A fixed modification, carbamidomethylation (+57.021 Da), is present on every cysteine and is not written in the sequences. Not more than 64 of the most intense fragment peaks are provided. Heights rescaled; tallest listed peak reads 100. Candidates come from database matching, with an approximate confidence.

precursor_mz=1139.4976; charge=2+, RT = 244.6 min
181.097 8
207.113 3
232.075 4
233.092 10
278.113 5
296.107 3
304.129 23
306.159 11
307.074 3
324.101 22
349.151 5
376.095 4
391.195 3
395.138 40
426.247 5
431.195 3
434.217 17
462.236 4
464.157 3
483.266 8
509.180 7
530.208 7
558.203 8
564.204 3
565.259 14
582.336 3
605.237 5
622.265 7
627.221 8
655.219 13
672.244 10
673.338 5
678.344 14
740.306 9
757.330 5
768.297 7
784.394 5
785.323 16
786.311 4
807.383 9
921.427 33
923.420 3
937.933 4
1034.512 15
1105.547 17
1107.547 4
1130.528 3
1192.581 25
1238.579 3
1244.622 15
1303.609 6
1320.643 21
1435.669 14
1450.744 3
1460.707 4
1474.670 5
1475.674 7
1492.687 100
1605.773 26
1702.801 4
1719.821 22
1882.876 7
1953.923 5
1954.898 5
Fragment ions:
  306.159 y2+ +MR
  434.217 y3+ +Q
  565.259 y4+ +M
  678.344 y5+ +L
  807.383 y6+ +E
  921.427 y7+ +N
  1034.512 y8+ +I
  1105.547 y9+ +A
  1192.581 y10+ +S
  1320.643 y11+ +Q
  1435.669 y12+ +D
  1492.687 y13+ +G
  1605.773 y14+ +I
  1719.821 y15+ +N
  1882.876 y16+ +Y
  1953.923 y17+ +A
  324.101 b2+ +YC
  395.138 b3+ +A
  558.203 b4+ +Y
  672.244 b5+ +N
  785.323 b6+ +I
  1303.609 y11-NH3+
  1474.670 y13-H2O+
  1475.674 y13-NH3+
  1702.801 y15-NH3+
  655.219 b5-NH3+
  768.297 b6-NH3+
  296.107 a2+
  530.208 a4+
  757.330 a6+
  232.075 internal-CA
  278.113 internal-YN
  349.151 internal-AYN
  391.195 internal-YNI
  462.236 internal-AYNI
  509.180 internal-CAYN
Best hit: YCAYNIGDQSAINELMQMR picked at isotope +1, probability 90%
Mods: only the fixed ones
Formula: C95H149N27O32S3
Backbone bonds with an ion: 16 of 18
Source protein: Signal recognition particle subunit SRP68 (SRP68, Q9UHB9)
Protein positions: 246-264
Protein's organism: Homo sapiens

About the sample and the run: The sample was obtained from Homo sapiens. The sample: material: cell lysate tryptic digest; method: 1D RP UHPLC-MS/MS, 360 min gradient. The protein sample was treated with trypsin for digestion. Fragmentation was carried out by HCD.